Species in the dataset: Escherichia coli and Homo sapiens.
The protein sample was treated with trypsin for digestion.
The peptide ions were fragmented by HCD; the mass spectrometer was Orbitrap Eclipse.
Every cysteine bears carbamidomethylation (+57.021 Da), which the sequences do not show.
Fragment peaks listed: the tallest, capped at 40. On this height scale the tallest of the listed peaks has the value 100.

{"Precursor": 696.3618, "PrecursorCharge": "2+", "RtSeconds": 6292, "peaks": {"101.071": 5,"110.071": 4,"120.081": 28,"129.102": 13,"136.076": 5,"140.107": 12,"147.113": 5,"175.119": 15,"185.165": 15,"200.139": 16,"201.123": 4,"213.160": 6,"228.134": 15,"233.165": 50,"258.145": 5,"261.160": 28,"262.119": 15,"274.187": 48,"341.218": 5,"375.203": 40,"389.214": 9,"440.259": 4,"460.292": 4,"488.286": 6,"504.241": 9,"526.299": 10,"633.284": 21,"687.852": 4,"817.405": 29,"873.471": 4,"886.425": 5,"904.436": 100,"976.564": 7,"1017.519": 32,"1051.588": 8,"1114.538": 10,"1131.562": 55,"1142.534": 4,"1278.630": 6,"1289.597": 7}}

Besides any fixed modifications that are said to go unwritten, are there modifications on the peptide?
Yes, it carries propionylation on K6.

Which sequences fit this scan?
LFNLSK(prop)EDDVR
How sure: 0.90
Other contenders: nothing close

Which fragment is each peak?
904.436 [y7]; 1131.562 [y9]; 233.165 [a2]; 274.187 [y2]; 375.203 [b3]; 1017.519 [y8]; 817.405 [y6]; 120.081 [immonium F]; 261.160 [b2]; 633.284 [y5]; 200.139 [int. NL-CO]; 262.119 [int. FN]; 228.134 [int. NL]; 175.119 [y1]; 1114.538 [y9-NH3]; 504.241 [y4]; 389.214 [y3]; 488.286 [b4]; 1278.630 [y10]; 886.425 [y7-H2O]; 201.123 [int. LS]; 460.292 [a4]; 687.852 [p-NH3++]

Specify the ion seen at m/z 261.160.
Ion: b2. m/z: 261.160. Corresponds to the first 2 residues (LF), charge 1+.

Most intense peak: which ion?
The ion y7 gives the peak at m/z 904.436; it corresponds to the last 7 residues (SKEDDVR), charge 1+.